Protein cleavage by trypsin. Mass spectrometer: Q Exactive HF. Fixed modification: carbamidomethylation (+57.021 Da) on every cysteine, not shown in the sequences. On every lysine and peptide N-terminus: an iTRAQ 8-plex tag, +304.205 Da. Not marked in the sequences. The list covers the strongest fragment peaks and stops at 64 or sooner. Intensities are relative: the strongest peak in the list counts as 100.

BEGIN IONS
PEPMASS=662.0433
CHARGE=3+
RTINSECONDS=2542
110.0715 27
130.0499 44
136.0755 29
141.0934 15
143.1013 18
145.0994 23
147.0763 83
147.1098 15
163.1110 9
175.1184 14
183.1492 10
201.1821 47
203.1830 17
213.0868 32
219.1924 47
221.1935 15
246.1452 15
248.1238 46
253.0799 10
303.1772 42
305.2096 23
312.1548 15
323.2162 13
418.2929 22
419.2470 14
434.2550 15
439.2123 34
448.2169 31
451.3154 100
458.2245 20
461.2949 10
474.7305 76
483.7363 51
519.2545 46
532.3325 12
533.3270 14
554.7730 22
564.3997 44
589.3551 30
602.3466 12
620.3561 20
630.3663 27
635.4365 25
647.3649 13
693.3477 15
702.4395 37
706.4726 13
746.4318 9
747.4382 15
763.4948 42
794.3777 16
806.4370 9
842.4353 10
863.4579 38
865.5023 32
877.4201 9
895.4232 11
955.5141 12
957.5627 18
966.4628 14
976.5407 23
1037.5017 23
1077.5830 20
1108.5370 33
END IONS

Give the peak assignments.
y1 451.32
y2 564.40
y5 763.49
b9 1108.54
y3 635.44
cleaved tag 305.21
b8 1037.50
b5 794.38
b7 966.46
y4 706.47
b6 895.42
b6-H2O 877.42

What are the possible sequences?
SSAEDTAAAIGAAIK
Confidence: 0.99
Not ruled out: none found

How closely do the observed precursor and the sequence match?
The deviation from the calculated m/z of 662.0439 is -0.9 ppm.